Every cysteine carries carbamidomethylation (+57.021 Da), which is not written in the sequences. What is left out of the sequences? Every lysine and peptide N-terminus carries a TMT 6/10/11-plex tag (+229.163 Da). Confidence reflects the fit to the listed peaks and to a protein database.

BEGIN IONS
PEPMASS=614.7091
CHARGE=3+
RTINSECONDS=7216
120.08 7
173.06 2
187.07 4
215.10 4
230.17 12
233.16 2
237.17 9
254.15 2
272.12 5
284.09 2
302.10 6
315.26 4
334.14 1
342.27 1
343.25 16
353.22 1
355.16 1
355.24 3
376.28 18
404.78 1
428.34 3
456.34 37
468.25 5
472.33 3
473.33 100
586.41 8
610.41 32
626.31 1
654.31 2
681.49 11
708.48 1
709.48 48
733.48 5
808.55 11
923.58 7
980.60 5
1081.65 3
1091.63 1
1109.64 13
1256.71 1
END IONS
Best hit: IIPGVVDGEFLPK
Match probability: 0.99
Modified residues: only the fixed ones
Formula: C82[13C]8H146N16[15N]2O22
Error: -0.7 ppm
Explained intensity: 96%
Bond coverage: 11 of 12
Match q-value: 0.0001
Species: Mus musculus
Precursor neutral mass: 1841.105 Da
Order not shown by the fragments: P3-G4
Interpreted peaks: 376.28 y1 +K, 473.33 y2 +P, 237.17 y2^2, 586.41 y3 +L, 733.48 y4 +F, 343.25 b1 +I, 456.34 b2 +I, 610.41 b4 +PG, 709.48 b5 +V, 808.55 b6 +V, 923.58 b7 +D, 980.60 b8 +G, 1109.64 b9 +E, 1256.71 b10 +F, 1091.63 b9-H2O, 315.26 a1, 428.34 a2, 681.49 a5, 1081.65 a9, 173.06 DG internal, 187.07 GE internal, 215.10 VD internal, 254.15 PGV internal, 272.12 VDG internal, 284.09 DGE-H2O internal, 302.10 DGE internal, 334.14 GEF internal, 353.22 PGVV internal, 468.25 PGVVD internal, 120.08 imm F, 230.17 tag ion

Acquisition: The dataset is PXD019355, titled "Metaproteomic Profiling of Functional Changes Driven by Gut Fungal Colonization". The analysed material came from Mus musculus. Recorded for this sample: material: jejunal tissue. The digestion used trypsin. The spectra come from Orbitrap Fusion Lumos, and fragmentation was by HCD.